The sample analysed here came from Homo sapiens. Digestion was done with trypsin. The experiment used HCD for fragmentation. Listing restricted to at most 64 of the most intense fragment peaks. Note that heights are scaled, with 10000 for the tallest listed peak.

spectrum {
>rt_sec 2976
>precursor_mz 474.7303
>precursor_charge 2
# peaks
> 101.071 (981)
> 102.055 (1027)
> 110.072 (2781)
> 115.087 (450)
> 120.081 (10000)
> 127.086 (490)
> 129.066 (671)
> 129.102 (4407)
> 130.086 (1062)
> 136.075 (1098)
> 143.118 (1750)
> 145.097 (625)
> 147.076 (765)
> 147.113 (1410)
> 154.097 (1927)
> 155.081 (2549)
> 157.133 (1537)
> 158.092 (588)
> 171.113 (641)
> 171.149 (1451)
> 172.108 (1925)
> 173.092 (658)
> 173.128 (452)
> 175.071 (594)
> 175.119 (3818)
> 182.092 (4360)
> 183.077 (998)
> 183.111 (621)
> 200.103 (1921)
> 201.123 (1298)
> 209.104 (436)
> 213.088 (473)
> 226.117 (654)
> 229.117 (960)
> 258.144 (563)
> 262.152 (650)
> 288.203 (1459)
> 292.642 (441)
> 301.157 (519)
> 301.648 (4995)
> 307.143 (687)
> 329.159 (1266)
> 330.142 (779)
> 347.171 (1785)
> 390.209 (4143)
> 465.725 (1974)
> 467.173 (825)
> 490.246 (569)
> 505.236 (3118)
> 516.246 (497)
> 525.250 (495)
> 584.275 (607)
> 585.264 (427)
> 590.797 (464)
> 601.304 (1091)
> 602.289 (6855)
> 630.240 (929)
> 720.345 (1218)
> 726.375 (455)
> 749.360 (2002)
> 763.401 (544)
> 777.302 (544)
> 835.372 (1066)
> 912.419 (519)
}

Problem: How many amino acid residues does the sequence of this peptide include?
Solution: 8 amino acid residues.

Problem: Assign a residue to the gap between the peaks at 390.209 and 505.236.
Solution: The difference is 115.027, which corresponds to asparagine (N) with deamidation, residue mass 115.027.

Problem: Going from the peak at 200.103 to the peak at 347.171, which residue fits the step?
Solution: Gap of 147.068 observed, consistent with residue mass 147.068 for phenylalanine (F).

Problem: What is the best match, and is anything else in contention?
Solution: {"QAFPN[+0.9840]TNR": "strong", "QAFPNTN[+0.9840]R": "very weak"}
Localization is not certain.

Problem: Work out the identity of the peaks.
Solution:
175.119 y1
390.209 y3
505.236 y4
602.289 y5
301.648 y5 2+
749.360 y6
200.103 b2
347.171 b3
158.092 y1-NH3
584.275 y5-H2O
585.264 y5-NH3
292.642 y5-H2O 2+
182.092 b2-H2O
183.077 b2-NH3
329.159 b3-H2O
330.142 b3-NH3
101.071 a1
172.108 a2
465.725 parent-H2O 2+
213.088 int(PN[+0.9840])
120.081 immonium F